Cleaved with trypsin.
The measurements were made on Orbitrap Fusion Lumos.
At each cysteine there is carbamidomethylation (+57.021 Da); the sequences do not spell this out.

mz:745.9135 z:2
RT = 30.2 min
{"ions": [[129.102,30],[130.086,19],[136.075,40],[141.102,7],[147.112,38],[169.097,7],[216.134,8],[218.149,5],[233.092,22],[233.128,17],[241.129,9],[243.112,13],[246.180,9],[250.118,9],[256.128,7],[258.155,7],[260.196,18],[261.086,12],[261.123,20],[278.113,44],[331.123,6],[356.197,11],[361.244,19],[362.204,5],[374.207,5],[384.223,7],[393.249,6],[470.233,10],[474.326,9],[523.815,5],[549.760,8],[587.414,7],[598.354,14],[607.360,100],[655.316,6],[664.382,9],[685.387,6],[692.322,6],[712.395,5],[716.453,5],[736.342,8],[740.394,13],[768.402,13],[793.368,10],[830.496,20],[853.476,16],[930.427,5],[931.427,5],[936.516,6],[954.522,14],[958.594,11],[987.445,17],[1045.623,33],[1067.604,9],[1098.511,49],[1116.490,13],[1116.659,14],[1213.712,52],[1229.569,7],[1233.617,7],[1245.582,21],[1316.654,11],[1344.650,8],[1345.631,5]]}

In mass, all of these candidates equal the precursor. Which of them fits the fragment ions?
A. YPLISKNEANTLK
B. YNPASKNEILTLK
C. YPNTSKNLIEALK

The answer is B.

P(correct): 0.99
Marked peaks: y1-18 at 129.10, y1-17 at 130.09, immonium Y at 136.08, internal-PA-28 at 141.10, y1 at 147.11, internal-PA at 169.10, internal-SK at 216.13, a2 at 250.12, internal-PAS at 256.13, y2 at 260.20, b2-17 at 261.09, b2 at 278.11, y3 at 361.24, internal-PASK at 384.22, y4 at 474.33, y5 at 587.41, y11-18(2+) at 598.35, y11(2+) at 607.36, y12(2+) at 664.38, y6 at 716.45, y7 at 830.50, y8 at 958.59, y9 at 1045.62, y10 at 1116.66, y11 at 1213.71
Looks chimeric with: TRPDNALTNDFVK (2+), giving y2 at 246.18, b2 at 258.16, y3 at 393.25, b4 at 470.23, b6 at 655.32, b7 at 768.40, b10 at 1098.51, b11 at 1245.58, b12 at 1344.65